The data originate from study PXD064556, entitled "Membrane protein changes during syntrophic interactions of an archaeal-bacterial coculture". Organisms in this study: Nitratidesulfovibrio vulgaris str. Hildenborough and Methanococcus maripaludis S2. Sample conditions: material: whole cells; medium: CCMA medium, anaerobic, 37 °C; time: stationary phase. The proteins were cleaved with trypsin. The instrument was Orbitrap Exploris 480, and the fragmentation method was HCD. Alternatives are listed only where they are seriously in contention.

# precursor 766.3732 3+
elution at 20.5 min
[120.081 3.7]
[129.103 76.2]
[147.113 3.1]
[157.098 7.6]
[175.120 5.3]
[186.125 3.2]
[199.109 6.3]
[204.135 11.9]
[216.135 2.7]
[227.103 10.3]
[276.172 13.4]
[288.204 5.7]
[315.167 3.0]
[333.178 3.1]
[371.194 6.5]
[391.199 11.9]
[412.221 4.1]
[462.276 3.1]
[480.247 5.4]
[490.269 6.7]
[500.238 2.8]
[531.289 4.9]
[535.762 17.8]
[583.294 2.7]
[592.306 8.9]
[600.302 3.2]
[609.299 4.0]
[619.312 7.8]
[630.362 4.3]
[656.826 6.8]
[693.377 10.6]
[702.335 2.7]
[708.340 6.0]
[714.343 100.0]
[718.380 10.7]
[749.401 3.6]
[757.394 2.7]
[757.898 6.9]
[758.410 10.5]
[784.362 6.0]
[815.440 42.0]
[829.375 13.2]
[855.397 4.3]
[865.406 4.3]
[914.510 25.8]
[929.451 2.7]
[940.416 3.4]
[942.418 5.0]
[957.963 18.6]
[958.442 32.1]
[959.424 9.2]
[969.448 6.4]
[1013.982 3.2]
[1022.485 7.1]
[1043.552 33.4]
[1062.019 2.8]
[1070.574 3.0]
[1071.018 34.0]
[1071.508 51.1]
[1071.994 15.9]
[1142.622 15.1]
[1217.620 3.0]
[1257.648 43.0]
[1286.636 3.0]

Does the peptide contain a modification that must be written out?
Modifications to report: none.

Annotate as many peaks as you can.
y1 +K = 147.113, y2 +G = 204.135, y3 +E = 333.178, y4 +F = 480.247, y7 +GYE = 829.375, y9 +IE = 1071.508, y10(2+) +K = 600.302, y11 +S = 1286.636, y15(2+) = 865.406, y16(2+) +K = 929.451, y17(2+) +G = 957.963, y18(2+) +E = 1022.485, y19(2+) +P = 1071.018, y19(3+) = 714.343, b2 +GV = 157.098, y2-18 = 186.125, y3-18 = 315.167, y8-18 = 940.416, a2 = 129.103, internal PEGK = 412.221, imm(F) = 120.081

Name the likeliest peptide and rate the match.
#1 GVPEGKENEASKIEGYEFEGK: secure, 99%
Apparently also in the isolation window: FKDVEVGQVNEIR, charge 2, m/z 766.91; its peaks: y1 = 175.120, b2 = 276.172, y2 = 288.204, b3 = 391.199, b4 = 490.269, y4 = 531.289, b5 = 619.312, y5 = 630.362, b6 = 718.380, y7 = 815.440, y8 = 914.510, y9 = 1043.552, y10 = 1142.622, y11 = 1257.648